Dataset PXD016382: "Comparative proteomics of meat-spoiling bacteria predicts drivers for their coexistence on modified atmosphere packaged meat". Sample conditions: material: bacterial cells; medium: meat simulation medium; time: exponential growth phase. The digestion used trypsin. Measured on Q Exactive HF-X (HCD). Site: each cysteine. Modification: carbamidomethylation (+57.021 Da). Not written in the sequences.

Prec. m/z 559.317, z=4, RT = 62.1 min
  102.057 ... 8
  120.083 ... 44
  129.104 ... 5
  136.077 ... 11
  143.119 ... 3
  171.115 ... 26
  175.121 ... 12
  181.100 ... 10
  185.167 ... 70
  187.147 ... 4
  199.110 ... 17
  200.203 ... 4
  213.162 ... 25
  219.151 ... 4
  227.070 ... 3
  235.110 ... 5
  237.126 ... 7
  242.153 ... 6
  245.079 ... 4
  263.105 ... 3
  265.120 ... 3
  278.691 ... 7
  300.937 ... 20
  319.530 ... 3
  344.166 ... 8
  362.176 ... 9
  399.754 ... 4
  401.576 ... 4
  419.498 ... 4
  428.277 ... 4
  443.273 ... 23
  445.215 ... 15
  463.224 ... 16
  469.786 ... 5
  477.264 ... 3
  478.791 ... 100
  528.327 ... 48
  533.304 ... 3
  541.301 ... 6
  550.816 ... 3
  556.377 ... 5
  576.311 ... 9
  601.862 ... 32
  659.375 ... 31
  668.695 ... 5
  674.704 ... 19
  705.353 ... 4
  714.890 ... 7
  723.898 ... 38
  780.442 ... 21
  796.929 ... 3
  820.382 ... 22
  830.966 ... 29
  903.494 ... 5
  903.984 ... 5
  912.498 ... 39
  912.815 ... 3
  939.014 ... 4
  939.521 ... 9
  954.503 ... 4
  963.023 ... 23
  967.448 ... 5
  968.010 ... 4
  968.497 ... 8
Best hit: LVPTYTIEDFVASLEKPRR
Confidence: high
Molecular formula: C102H164N26O30
Matched intensity: 84%
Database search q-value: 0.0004
Neutral mass: 2233.239 Da
Peak assignments: 175.121 [y1 +R], 428.277 [y3 +PR], 556.377 [y4 +K], 278.691 [y4^2+], 399.754 [y6^2+ +LE], 443.273 [y7^2+ +S], 478.791 [y8^2+ +A], 319.530 [y8^3+], 528.327 [y9^2+ +V], 601.862 [y10^2+ +F], 401.576 [y10^3+], 659.375 [y11^2+ +D], 723.898 [y12^2+ +E], 780.442 [y13^2+ +I], 830.966 [y14^2+ +T], 912.498 [y15^2+ +Y], 963.023 [y16^2+ +T], 674.704 [y17^3+ +P], 213.162 [b2 +LV], 903.984 [b16^2+], 469.786 [y8-18^2+], 714.890 [y12-18^2+], 903.494 [y15-18^2+], 954.503 [y16-17^2+], 185.167 [a2], 143.119 [internal VA-28], 171.115 [internal VA], 181.100 [internal PT-18], 199.110 [internal PT], 227.070 [internal ED-18], 235.110 [internal DF-28], 237.126 [internal TY-28], 245.079 [internal ED], 263.105 [internal DF], 265.120 [internal TY], 344.166 [internal PTY-18], 362.176 [internal PTY], 463.224 [internal PTYT], 576.311 [internal PTYTI], 705.353 [internal PTYTIE], 102.057 [immonium E], 120.083 [immonium F], 136.077 [immonium Y]